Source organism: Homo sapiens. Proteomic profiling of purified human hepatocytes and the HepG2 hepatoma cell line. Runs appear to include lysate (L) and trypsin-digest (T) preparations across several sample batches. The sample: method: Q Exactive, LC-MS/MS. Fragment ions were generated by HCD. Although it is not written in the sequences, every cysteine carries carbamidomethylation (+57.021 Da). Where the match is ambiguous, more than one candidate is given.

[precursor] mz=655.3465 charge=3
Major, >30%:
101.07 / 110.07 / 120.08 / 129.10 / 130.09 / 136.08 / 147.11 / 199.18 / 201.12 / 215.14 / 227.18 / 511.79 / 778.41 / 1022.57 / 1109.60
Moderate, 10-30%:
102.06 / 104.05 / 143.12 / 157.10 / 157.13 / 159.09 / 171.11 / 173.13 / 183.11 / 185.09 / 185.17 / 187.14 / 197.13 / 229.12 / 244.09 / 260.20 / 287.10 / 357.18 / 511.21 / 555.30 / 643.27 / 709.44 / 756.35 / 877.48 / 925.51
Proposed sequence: LDQDGNIVSPSEIQAHLK
Est. probability: 90%
Formula: C84H138N24O30; Calculated monoisotopic mass: 1963.0011 Da; Observed mass: 1963.018 Da; Residues whose order the peaks leave open: L1-D2, D4-N6, S11-E12, I13-H16
Fragment matches:
mz,ion
147.11,y1
129.10,y1-H2O
511.79,y9(2+)
110.07,Imm-H
130.09,y1-NH3
1109.60,y10
1022.57,y9
201.12,a2
101.07,Imm-Q
102.06,Imm-E
244.09,int DQ
229.12,b2
643.27,b6
511.21,b5-H2O
925.51,y8
555.30,y10(2+)
157.10,int SP-CO
756.35,b7
185.09,int SP
260.20,y2
287.10,int DGN
357.18,b3
709.44,y6